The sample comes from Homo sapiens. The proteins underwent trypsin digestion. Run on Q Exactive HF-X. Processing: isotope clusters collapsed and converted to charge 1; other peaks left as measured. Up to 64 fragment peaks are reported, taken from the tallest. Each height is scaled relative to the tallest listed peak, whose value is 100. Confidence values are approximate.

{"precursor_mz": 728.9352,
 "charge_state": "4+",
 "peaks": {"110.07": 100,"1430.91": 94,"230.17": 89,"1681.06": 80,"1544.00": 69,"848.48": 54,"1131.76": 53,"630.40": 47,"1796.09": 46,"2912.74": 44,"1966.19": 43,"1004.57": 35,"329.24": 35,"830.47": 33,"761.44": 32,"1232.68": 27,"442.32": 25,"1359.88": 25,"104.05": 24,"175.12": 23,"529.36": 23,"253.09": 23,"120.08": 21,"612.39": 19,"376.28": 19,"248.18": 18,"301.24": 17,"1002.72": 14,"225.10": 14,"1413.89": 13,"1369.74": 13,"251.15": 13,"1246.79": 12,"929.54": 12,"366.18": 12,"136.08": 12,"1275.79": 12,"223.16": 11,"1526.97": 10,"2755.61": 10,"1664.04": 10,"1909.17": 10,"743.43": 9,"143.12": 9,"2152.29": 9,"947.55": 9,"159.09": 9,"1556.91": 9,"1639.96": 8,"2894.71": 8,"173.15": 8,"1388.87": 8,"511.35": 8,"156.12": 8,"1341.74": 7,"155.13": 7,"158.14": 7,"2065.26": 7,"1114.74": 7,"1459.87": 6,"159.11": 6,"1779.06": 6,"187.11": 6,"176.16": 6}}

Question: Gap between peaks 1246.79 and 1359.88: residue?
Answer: The gap is 113.09, which matches leucine or isoleucine (L/I), residue mass 113.08.

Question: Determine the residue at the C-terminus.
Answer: It is arginine (R).

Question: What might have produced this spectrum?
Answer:
  (tmt)-VISTMSVGIDHLALDEIK(tmt)K(tmt)R, probability 99%

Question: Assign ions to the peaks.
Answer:
imm M: 104.05
imm H: 110.07
int SV-CO: 159.11
y1: 175.12
int SV: 187.11
int HL-CO: 223.16
int DH-CO: 225.10
intact tag: 230.17
int HL: 251.15
int DH: 253.09
a1: 301.24
b1: 329.24
int IDH: 366.18
b2: 442.32
b3-H2O: 511.35
b3: 529.36
b4-H2O: 612.39
b4: 630.40
b5-H2O: 743.43
b5: 761.44
b6-H2O: 830.47
b6: 848.48
b7-H2O: 929.54
b7: 947.55
y4: 1002.72
b8: 1004.57
y5-NH3: 1114.74
y5: 1131.76
b10: 1232.68
y6: 1246.79
a11: 1341.74
y7: 1359.88
b11: 1369.74
y8-NH3: 1413.89
y8: 1430.91
y9-NH3: 1526.97
y9: 1544.00
y10-NH3: 1664.04
y10: 1681.06
y11-NH3: 1779.06
y11: 1796.09
y12: 1909.17
y13: 1966.19
y14: 2065.26
y15: 2152.29
p: 2912.74

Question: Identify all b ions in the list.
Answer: b1, b2, b3, b4, b5, b6, b7, b8, b10 and b11.

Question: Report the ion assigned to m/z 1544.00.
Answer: m/z 1544.00, ion y9, the last 9 residues (LALDEIKKR), charge 1+.